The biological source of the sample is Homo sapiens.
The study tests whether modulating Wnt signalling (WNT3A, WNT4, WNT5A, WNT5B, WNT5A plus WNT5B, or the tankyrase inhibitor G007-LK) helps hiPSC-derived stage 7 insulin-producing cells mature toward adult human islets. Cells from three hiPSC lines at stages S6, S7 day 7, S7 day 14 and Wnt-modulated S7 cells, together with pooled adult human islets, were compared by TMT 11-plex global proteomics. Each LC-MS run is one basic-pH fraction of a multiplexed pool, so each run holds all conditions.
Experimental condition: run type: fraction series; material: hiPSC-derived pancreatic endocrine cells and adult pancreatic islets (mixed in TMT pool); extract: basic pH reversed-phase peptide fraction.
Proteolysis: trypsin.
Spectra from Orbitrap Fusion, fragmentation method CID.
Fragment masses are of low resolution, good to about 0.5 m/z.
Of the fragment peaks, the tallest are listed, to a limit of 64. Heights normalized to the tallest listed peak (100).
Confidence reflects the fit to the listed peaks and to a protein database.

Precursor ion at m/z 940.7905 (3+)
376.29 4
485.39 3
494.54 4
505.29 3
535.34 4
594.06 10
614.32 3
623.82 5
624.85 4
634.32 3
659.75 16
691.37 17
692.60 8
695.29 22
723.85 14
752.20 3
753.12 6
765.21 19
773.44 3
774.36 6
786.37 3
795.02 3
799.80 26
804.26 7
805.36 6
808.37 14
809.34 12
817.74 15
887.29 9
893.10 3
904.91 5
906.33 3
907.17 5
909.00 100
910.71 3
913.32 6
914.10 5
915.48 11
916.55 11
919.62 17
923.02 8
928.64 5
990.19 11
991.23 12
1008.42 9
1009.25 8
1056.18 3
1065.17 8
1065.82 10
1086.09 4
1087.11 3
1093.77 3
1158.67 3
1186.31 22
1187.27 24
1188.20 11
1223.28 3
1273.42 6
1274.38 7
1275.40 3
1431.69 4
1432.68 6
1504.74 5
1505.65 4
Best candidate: (tmt)-EM(ox)EHN(deam)TVC(cam)AAGTSPVGEIGEEK(tmt) [75%]
Explained peaks:
| m/z | ion |
|---|---|
| 376.29 | y1 |
| 494.54 | b6 2+ |
| 505.29 | y2 |
| 634.32 | y3 |
| 659.75 | b9 2+ |
| 691.37 | y4 |
| 695.29 | b10 2+ |
| 723.85 | b11 2+ |
| 765.21 | b12-H2O 2+ |
| 774.36 | b12 2+ |
| 786.37 | y5-H2O |
| 804.26 | y5 |
| 817.74 | b13 2+ |
| 887.29 | b5 |
| 915.48 | y6-H2O or b15 2+ |
| 916.55 | y16 2+ or y6-NH3 |
| 990.19 | y7 |
| 1065.82 | b18 2+ |
| 1186.31 | y9 |
| 1273.42 | y10 |
| 1431.69 | y12 |